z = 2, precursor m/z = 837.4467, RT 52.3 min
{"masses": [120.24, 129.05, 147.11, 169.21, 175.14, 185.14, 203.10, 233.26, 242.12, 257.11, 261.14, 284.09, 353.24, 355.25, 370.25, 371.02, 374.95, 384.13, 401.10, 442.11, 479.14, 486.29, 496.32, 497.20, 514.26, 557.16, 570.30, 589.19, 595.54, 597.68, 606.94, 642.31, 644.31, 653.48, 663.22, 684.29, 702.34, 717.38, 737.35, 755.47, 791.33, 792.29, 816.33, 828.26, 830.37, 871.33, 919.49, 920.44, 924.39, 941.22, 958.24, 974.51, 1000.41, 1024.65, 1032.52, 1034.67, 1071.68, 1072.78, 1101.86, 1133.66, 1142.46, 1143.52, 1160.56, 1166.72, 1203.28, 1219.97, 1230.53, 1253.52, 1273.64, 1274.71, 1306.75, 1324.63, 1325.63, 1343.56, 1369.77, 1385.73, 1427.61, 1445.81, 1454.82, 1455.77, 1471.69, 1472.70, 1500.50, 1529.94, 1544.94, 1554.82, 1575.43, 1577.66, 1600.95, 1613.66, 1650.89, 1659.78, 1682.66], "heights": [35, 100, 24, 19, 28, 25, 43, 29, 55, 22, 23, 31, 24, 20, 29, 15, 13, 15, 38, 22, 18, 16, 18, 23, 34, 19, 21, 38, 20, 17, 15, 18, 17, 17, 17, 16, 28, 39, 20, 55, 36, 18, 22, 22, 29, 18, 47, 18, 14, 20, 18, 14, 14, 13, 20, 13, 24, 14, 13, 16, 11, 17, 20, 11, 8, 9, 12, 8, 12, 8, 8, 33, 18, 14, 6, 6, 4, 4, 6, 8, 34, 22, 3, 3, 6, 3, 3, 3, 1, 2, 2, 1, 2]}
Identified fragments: y2 at 203.10, y8 at 791.33, y9 at 919.49, y10 at 1032.52, y11 at 1160.56, y12 at 1273.64, y14 at 1529.94, b4 at 401.10, b5 at 514.26, b6 at 642.31, b7 at 755.47, b11 at 1166.72, b12 at 1253.52, b13 at 1324.63, b14 at 1471.69, y2-H2O at 185.14, y11-NH3 at 1143.52, b4-NH3 at 384.13, b5-NH3 at 497.20, b7-H2O at 737.35, b13-H2O at 1306.75, b14-NH3 at 1454.82, a5 at 486.29, parent-H2O++ at 828.26, imm. F at 120.24, y8 isotope at 792.29, y9 isotope at 920.44, y12 isotope at 1274.71, b13 isotope at 1325.63, b14 isotope at 1472.70
Candidate: GSQQLQLKPGESAFIA [0.99]
PTMs: none; Elemental formula: C74H120N20O24; Calculated monoisotopic mass: 1672.8784 Da; Precursor error: +0.2 ppm; Share of listed intensity explained: 38%; Bonds covered: 10 of 15; Residues whose order the peaks leave open: G1-S2, P9-E11, I15-A16

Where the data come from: Digestion protease: trypsin. Acquisition details: instrument Orbitrap Fusion, fragmentation HCD. Fragment masses are of low resolution, good to about 0.5 m/z.